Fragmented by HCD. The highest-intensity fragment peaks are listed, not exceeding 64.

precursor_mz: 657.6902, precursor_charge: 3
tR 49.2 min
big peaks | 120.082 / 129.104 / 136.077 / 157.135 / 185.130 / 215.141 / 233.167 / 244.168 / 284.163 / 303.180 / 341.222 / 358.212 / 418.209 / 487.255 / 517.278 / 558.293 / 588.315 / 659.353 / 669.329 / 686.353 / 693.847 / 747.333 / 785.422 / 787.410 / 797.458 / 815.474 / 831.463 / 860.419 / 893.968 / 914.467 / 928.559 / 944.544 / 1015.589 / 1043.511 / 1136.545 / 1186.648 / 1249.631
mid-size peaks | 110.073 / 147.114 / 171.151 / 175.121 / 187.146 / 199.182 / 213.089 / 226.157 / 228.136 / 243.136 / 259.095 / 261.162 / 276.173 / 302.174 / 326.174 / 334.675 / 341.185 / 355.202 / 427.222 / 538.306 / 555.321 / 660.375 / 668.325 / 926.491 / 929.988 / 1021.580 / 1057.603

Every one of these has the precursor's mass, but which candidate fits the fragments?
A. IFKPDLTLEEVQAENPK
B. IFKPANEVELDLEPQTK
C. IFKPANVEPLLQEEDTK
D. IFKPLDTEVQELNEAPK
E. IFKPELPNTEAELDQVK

IFKPDLTLEEVQAENPK, listed as A.

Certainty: 99%
Fragment ions: y6 (686.353) | y5 (558.293) | y2 (244.168) | y6-NH3 (669.329) | y1-H2O (129.104) | y7 (785.422) | y3 (358.212) | y8 (914.467) | b7 (815.474) | b7-H2O (797.458) | y4 (487.255) | y9 (1043.511) | b10 (1186.648) | a2 (233.167) | immonium F (120.082) | b8 (928.559) | internal LT (215.141) | internal PDL (326.174) | internal VQ (228.136) | y6-H2O++ (334.675) | internal LT-CO (187.146) | b2 (261.162) | b9 (1057.603) | y1 (147.114) | internal EE (259.095) | y2-H2O (226.157) | internal LE (243.136) | y3-NH3 (341.185) | internal FK (276.173) | internal PDLT (427.222) | internal PD (213.089)